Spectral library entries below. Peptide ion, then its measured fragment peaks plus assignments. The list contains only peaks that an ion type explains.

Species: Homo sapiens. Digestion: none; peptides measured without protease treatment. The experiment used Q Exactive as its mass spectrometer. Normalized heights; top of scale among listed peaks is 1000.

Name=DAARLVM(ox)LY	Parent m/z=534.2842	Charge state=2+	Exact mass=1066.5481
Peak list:
#1 {136.076, 222} = Y immonium
#2 {159.077, 91} = a2+
#3 {182.081, 235} = y1+
#4 {187.071, 70} = b2+
#5 {213.161, 10} = int. LV
#6 {233.132, 73} = int. M(ox)L-CO
#7 {247.111, 18} = int. VM(ox)
#8 {258.109, 10} = b3+
#9 {261.127, 35} = int. M(ox)L
#10 {295.166, 138} = y2+
#11 {360.196, 12} = int. LVM(ox)
#12 {378.201, 19} = b7-H2O++
#13 {414.209, 78} = b4+
#14 {424.191, 11} = y3-H2O+
#15 {442.202, 24} = y3+
#16 {499.299, 52} = a5+
#17 {510.267, 13} = b5-NH3+
#18 {516.299, 23} = int. RLVM(ox)
#19 {527.294, 131} = b5+
#20 {598.368, 232} = a6+
#21 {608.348, 17} = b6-H2O+
#22 {609.339, 11} = b6-NH3+
#23 {626.363, 574} = b6+
#24 {709.399, 301} = b7-CH4SO+
#25 {746.452, 12} = y6-CH4SO+
#26 {755.391, 16} = b7-H2O+
#27 {773.398, 1000} = b7+
#28 {810.450, 18} = y6+
#29 {817.494, 49} = y7-CH4SO+
#30 {822.485, 90} = b8-CH4SO+
#31 {858.489, 400} = a8+
#32 {881.488, 59} = y7+
#33 {886.482, 298} = b8+
END
Confidence: 99%

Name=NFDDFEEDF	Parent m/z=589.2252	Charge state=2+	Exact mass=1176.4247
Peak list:
#1 {166.086, 1000} = y1+
#2 {234.123, 315} = a2+
#3 {245.095, 72} = b2-NH3+
#4 {262.118, 236} = b2+
#5 {263.102, 204} = y2-H2O+
#6 {281.113, 362} = y2+
#7 {377.145, 91} = b3+
#8 {378.129, 159} = int. FDD
#9 {492.171, 194} = b4+
#10 {611.241, 93} = a5+
#11 {639.239, 104} = b5+
#12 {751.253, 70} = b6-NH3+
END
Confidence: 99%

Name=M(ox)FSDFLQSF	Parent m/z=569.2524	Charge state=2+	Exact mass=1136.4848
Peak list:
#1 {166.086, 992} = y1+
#2 {235.107, 164} = y2-H2O+
#3 {253.118, 1000} = y2+
#4 {267.115, 256} = a2+
#5 {295.111, 317} = b2+
#6 {332.125, 58} = int. FSD-H2O
#7 {350.136, 147} = int. FSD
#8 {363.167, 272} = y3-H2O+
#9 {382.143, 75} = b3+
#10 {479.154, 111} = b4-H2O+
#11 {497.168, 478} = b4+
#12 {580.240, 200} = b5-CH4SO+
#13 {616.244, 401} = a5+
#14 {626.230, 121} = b5-H2O+
#15 {644.237, 900} = b5+
#16 {693.323, 357} = b6-CH4SO+
#17 {729.329, 99} = a6+
#18 {739.317, 86} = b6-H2O+
#19 {757.320, 295} = b6+
#20 {821.381, 83} = b7-CH4SO+
#21 {885.380, 56} = b7+
END
Confidence: 99%

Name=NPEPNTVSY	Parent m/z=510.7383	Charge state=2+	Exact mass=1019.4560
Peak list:
#1 {136.076, 387} = Y immonium
#2 {182.081, 1000} = y1+
#3 {184.108, 36} = a2+
#4 {187.108, 21} = int. VS
#5 {195.076, 83} = b2-NH3+
#6 {199.108, 31} = int. PE-CO
#7 {212.103, 251} = b2+
#8 {227.102, 74} = int. PE
#9 {251.102, 98} = y2-H2O+
#10 {269.113, 939} = y2+
#11 {313.150, 221} = a3+
#12 {323.135, 40} = b3-H2O+
#13 {324.119, 85} = b3-NH3+
#14 {341.146, 245} = b3+
#15 {412.220, 79} = int. PNTV
#16 {438.198, 49} = b4+
#17 {499.251, 66} = int. PNTVS
#18 {539.244, 23} = int. PEPNT
#19 {552.240, 95} = b5+
#20 {625.297, 32} = a6+
#21 {635.279, 224} = b6-H2O+
#22 {653.289, 464} = b6+
#23 {724.363, 34} = a7+
#24 {734.349, 85} = b7-H2O+
#25 {735.331, 93} = b7-NH3+
#26 {752.359, 108} = b7+
#27 {821.376, 88} = b8-H2O+
#28 {839.389, 28} = b8+
END
Confidence: 99%

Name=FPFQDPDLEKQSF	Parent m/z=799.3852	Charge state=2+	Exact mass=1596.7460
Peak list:
#1 {120.080, 764} = F immonium
#2 {166.086, 300} = y1+
#3 {217.133, 419} = a2+
#4 {245.128, 482} = b2+
#5 {363.164, 304} = y3-H2O+
#6 {364.151, 293} = y3-NH3+
#7 {381.179, 260} = y3+
#8 {455.213, 271} = int. PDLE
#9 {488.216, 535} = int. PFQD
#10 {509.275, 638} = y4+
#11 {635.282, 1000} = b5+
#12 {716.832, 338} = b12++
#13 {847.365, 458} = b7+
#14 {960.446, 439} = b8+
#15 {963.479, 686} = y8+
END
Confidence: 98%